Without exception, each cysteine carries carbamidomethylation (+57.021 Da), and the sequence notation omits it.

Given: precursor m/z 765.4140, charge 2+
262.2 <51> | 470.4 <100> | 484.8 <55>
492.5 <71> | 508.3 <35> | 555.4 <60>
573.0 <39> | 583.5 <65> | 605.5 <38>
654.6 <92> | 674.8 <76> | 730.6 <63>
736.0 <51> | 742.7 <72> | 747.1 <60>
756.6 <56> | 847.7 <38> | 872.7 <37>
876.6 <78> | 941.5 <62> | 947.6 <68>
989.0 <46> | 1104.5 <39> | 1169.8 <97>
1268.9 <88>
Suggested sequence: (carb)-VVDLLATDADIVSR - 40% / another sequence or form - 60%
Observed mass: 1528.813 Da
Labelled peaks:
ion	m/z
y2+ +SR	262.2
y8+	876.6
y9+ +A	947.6
b4+	470.4
b5+ +L	583.5
b6+ +A	654.6
b9+ +TDA	941.5
b11+ +DI	1169.8
b12+ +V	1268.9
a5+	555.4
precursor-H2O++	756.6

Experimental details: The sample analysed here came from Mus musculus. Sample conditions: strain: C57BL/6J; material: soleus muscle; treatment: spaceflight. The sample was digested using trypsin. Data acquired on LTQ Orbitrap Elite. Expect fragment mass errors of up to 0.5 m/z.